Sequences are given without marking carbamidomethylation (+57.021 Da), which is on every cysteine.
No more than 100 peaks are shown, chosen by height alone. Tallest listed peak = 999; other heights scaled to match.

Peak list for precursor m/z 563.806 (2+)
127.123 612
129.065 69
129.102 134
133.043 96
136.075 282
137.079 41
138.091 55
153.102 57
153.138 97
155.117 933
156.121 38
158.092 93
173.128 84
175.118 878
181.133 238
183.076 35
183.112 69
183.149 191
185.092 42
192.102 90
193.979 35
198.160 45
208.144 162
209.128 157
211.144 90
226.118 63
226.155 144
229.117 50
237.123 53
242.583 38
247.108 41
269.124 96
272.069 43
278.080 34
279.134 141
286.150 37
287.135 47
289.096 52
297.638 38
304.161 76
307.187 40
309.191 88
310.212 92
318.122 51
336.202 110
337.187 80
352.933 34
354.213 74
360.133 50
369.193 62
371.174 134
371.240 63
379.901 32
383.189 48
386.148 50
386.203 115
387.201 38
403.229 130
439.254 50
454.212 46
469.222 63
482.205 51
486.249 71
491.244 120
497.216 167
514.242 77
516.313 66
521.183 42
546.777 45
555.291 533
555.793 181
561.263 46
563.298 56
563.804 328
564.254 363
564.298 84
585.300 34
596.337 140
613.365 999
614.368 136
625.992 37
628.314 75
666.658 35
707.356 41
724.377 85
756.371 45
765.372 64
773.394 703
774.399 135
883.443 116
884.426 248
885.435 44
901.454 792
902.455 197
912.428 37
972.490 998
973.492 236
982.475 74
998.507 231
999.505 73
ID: (+26)-KAQCPIVER (0.90)
Calculated monoisotopic mass: 1125.5965 Da
Intensity explained: 74%
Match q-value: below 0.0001
Protein: Small ribosomal subunit protein uS7 (RPS5, P46782)
Precursor neutral mass: 1125.597 Da
Labelled peaks:
127.123: a1
133.043: immonium C(cam)
155.117: b1
156.121: b1 M+1
158.092: y1-NH3
175.118: y1
183.149: internal PI-CO
198.160: a2
208.144: b2-H2O
209.128: b2-NH3
211.144: internal PI
226.155: b2
229.117: internal VE
286.150: y2-H2O
287.135: y2-NH3
289.096: internal QC
297.638: b5-NH3++
304.161: y2
307.187: y5++
310.212: internal PIV
336.202: b3-H2O
337.187: b3-NH3
354.213: b3
360.133: internal AQC
371.174: internal CPI
386.148: internal QCP
386.203: y3-NH3
387.201: y6++
403.229: y3
439.254: internal PIVE
486.249: a4
497.216: b4-NH3
514.242: b4
516.313: y4
555.291: parent-NH3++
555.793: parent-NH3++ M+1
563.804: parent++
596.337: y5-NH3
613.365: y5
614.368: y5 M+1
707.356: b6-NH3
724.377: b6
756.371: y6-NH3
773.394: y6
774.399: y6 M+1
883.443: y7-H2O
884.426: y7-NH3
885.435: y7-NH3 M+1
901.454: y7
902.455: y7 M+1
972.490: y8
973.492: y8 M+1

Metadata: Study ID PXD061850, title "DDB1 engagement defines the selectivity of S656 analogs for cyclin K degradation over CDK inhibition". Taxon: Homo sapiens. Recorded for this sample: strain: OCI-AML5; material: cells. Enzyme used for proteolysis: trypsin. The instrument was Q Exactive HF, and the fragmentation method was HCD.